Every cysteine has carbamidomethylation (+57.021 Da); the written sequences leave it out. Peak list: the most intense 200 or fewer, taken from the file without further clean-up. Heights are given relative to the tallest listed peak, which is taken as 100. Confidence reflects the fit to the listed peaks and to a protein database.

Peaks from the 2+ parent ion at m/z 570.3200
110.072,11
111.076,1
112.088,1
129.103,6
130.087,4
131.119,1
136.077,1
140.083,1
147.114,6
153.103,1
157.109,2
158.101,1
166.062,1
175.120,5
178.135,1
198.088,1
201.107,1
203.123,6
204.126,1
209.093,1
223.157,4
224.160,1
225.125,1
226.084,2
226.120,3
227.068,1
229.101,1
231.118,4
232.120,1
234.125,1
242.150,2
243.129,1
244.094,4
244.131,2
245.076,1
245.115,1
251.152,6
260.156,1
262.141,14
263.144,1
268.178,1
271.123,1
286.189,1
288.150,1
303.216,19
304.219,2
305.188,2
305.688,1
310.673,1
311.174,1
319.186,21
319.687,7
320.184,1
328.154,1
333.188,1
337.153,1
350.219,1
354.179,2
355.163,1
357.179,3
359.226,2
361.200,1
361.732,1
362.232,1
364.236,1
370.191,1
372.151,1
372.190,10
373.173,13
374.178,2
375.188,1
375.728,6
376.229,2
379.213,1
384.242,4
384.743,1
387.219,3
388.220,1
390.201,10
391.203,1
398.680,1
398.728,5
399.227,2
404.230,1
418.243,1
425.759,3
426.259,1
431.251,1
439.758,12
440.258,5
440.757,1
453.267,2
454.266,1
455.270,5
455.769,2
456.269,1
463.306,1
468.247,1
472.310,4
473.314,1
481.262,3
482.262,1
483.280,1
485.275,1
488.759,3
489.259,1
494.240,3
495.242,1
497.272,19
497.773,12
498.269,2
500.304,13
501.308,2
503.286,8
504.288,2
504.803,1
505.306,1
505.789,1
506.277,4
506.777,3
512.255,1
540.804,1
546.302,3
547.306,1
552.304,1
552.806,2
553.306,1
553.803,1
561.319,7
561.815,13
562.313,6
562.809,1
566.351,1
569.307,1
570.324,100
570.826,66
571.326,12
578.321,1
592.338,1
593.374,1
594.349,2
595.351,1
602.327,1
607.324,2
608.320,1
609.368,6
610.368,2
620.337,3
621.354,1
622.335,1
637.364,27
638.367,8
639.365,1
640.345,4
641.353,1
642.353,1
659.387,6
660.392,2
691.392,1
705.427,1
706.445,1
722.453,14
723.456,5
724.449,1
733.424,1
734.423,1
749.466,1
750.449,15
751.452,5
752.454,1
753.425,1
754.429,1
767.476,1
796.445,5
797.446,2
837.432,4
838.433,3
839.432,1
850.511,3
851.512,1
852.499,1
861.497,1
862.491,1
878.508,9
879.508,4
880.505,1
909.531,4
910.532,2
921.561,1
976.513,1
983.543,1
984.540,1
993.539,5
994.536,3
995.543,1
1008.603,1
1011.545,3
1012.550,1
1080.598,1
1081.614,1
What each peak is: y1+ 147.114; y2+ 262.141; y3+ 390.201; y4+ 503.286; y5+ 640.345; y6+ 753.425; y7+ 852.499; y8+ 983.543; b2+ 288.150; b3+ 387.219; b4+ 500.304; b5+ 637.364; b5++ 319.186; b6+ 750.449; b6++ 375.728; b7+ 878.508; b7++ 439.758; b8+ 993.539; b8++ 497.272; y1-H2O+ 129.103; y1-NH3+ 130.087; y2-H2O+ 244.131; y2-NH3+ 245.115; y3-H2O+ 372.190; y3-NH3+ 373.173; y4-H2O+ 485.275; y5-H2O+ 622.335; y7-NH3++ 418.243; b2-NH3+ 271.123; b3-NH3+ 370.191; b4-NH3+ 483.280; b5-NH3+ 620.337; b5-NH3++ 310.673; b6-NH3+ 733.424; b8-NH3+ 976.513; b8-NH3++ 488.759; a2+ 260.156; a3+ 359.226; a4+ 472.310; a5+ 609.368; a6+ 722.453; a7+ 850.511; p-H2O++ 561.319; p-NH3++ 561.815; p++ 570.324; internal MV-CO 203.123; internal LH-CO 223.157; internal MV 231.118; internal IQ 242.150; internal QD 244.094; internal LH 251.152; internal VLH 350.219; internal IQD 357.179; internal LHI 364.236; internal HIQ 379.213; internal VLHI 463.306; internal MVLH 481.262; internal HIQD 494.240; H immonium 110.072; R-NH3 immonium 112.088; H immonium M+1 111.076; internal MV-CO M+1 204.126; internal LH-CO M+1 224.160; internal MV M+1 232.120; y2+ M+1 263.144; b5-NH3++ M+1 311.174; b5++ M+1 319.687; y3-NH3+ M+1 374.178; b6++ M+1 376.229; b3+ M+1 388.220; y3+ M+1 391.203; b7++ M+1 440.258; b7++ M+2 440.757; a4+ M+1 473.314; internal MVLH M+1 482.262; b8-NH3++ M+1 489.259; internal HIQD M+1 495.242; b8++ M+1 497.773; b4+ M+1 501.308; y4+ M+1 504.288; p-NH3++ M+1 562.313; p++ M+1 570.826; p++ M+2 571.326; a5+ M+1 610.368; b5+ M+1 638.367; b5+ M+2 639.365; y5+ M+1 641.353; a6+ M+1 723.456; b6-NH3+ M+1 734.423; b6+ M+1 751.452; b6+ M+2 752.454; y6+ M+1 754.429; a7+ M+1 851.512; b7+ M+1 879.508; b7+ M+2 880.505; y8+ M+1 984.540; b8+ M+1 994.536; b8+ M+2 995.543
Best candidate: RMVLHIQDK (prob. 0.90)
Formula: C49H86N16O13S
Explained intensity: 80%
Species: Homo sapiens
Precursor neutral mass: 1138.625 Da
Residues the ladder does not order: none

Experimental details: The sample under study is from Homo sapiens. The proteins had been digested by trypsin. Fragmented using HCD.